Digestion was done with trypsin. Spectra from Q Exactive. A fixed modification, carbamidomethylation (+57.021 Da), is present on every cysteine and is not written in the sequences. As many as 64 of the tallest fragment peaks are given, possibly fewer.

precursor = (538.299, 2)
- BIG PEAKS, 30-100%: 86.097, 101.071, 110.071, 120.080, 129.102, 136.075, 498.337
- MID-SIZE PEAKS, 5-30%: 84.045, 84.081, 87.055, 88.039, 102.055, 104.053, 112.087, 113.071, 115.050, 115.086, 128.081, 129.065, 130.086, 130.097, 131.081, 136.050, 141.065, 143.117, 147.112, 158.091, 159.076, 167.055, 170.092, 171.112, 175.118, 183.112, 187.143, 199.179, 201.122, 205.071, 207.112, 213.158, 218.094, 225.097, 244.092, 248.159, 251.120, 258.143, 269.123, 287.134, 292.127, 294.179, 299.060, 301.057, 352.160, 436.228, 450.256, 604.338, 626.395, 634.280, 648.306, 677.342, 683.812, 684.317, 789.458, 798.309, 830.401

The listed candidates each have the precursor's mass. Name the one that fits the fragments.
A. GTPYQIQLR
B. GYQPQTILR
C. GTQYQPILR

Candidate C. Matches among the b and y ions: 2 for A, 1 for B and 6 for C.

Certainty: 0.99
Peak labels:
Imm-L/I: 86.097
Imm-Q: 101.071
y4: 498.337
Imm-Y: 136.075
Imm-Q-NH3: 84.045
y1: 175.118
y6: 789.458
b2-H2O: 141.065
b3-H2O: 269.123
y5: 626.395
b2: 159.076
y1-NH3: 158.091
a2: 131.081
b3: 287.134
Imm-R-NH3: 112.087